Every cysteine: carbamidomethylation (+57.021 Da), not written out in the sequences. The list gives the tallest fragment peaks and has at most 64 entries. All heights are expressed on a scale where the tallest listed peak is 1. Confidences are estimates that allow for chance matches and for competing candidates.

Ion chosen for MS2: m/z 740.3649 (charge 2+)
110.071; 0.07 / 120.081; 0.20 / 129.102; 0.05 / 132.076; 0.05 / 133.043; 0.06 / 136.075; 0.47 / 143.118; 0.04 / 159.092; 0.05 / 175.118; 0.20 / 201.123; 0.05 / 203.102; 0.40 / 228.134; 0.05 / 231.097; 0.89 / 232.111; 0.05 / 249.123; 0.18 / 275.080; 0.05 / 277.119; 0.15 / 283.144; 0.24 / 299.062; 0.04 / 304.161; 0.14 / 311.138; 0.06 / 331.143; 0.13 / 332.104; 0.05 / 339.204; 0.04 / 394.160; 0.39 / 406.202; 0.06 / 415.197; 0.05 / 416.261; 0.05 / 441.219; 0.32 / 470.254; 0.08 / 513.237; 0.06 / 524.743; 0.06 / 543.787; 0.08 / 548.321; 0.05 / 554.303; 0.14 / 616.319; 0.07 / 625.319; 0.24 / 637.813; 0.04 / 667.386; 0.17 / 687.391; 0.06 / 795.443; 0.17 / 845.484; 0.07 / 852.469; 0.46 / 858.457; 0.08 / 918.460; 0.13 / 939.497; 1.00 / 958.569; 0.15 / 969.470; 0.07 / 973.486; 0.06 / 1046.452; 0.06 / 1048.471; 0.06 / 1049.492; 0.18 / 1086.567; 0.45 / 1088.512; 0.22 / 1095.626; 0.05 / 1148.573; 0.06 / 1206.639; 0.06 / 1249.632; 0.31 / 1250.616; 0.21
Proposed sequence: TEYFSGGALIHER (very high, 99%)
PTMs: none
Matched intensity: 69%
Source protein: Peptidase S1 domain-containing protein (NEZAVI_LOCUS7590, A0A9P0H925)
Protein positions: 146-158
Species: Nezara viridula
Measured neutral mass: 1478.715 Da
Order not shown by the fragments: T1-E2, G7-A8
Ions assigned:
- 110.07: imm H
- 120.08: imm F
- 136.08: imm Y
- 175.12: y1
- 203.10: a2
- 231.10: b2
- 283.14: internal YF-28
- 304.16: y2
- 311.14: internal YF
- 394.16: b3
- 441.22: y3
- 470.25: y9^2
- 543.79: y10^2
- 554.30: y4
- 616.32: y11-18^2
- 625.32: y11^2
- 667.39: y5
- 795.44: y7
- 852.47: y8
- 939.50: y9
- 1086.57: y10
- 1249.63: y11

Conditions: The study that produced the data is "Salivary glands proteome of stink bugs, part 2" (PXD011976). Species: Nezara viridula. Salivary glands from four mature females dissected, crushed and sonicated in extraction buffer; reduced, alkylated, cleaned up with a 2D Clean-Up Kit, digested in solution with trypsin; LC-MS/MS on Q Exactive Plus, positive ion mode. Sample conditions: material: salivary glands; sex and stage: mature female; extract: soluble protein extract, trypsin digest. enzyme=trypsin. The mass spectrometer used for acquisition was Q Exactive Plus.